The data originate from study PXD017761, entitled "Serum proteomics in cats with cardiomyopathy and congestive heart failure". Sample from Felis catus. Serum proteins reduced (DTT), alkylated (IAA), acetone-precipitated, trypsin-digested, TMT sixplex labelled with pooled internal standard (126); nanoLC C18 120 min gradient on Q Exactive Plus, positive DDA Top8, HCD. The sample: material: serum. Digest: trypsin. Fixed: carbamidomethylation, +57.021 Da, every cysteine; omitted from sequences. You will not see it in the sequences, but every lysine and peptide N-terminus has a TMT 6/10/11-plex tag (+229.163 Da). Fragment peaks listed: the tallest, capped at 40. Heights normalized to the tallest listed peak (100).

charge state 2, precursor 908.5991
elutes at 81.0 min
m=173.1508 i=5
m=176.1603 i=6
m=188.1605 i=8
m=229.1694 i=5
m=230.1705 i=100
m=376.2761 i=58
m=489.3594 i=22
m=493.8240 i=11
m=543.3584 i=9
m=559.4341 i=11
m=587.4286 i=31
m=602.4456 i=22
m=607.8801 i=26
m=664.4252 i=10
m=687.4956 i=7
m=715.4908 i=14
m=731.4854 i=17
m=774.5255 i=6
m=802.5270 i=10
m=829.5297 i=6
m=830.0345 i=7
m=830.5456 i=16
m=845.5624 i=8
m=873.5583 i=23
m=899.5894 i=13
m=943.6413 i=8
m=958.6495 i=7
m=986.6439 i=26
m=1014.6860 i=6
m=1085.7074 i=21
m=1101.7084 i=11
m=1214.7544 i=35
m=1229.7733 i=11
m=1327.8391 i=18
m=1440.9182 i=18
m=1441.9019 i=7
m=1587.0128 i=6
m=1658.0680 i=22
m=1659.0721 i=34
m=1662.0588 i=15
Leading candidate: KQSALVELLK
Conf.: near certain
Molecular formula: C75[13C]12H153N16[15N]3O21 | Monoisotopic mass: 1815.1802 Da | Intensity explained: 83% | Backbone bonds with an ion: 9 of 9 | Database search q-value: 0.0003 | Protein: Albumin (ALB, P49064) | Position in protein: 549-558
Matched peaks:
- tag ion, 230.17
- y1, 376.28
- y2, 489.36
- b5(2+), 493.82
- b6(2+), 543.36
- a1, 559.43
- b1, 587.43
- y3, 602.45
- b7(2+), 607.88
- b8(2+), 664.43
- a2, 687.50
- b2, 715.49
- y4, 731.49
- a3, 774.53
- b3, 802.53
- y5, 830.55
- a4, 845.56
- b4, 873.56
- precursor-18(2+), 899.59
- y6, 943.64
- a5, 958.65
- b5, 986.64
- y7, 1014.69
- b6, 1085.71
- y8, 1101.71
- b7, 1214.75
- y9, 1229.77
- b8, 1327.84
- b9, 1440.92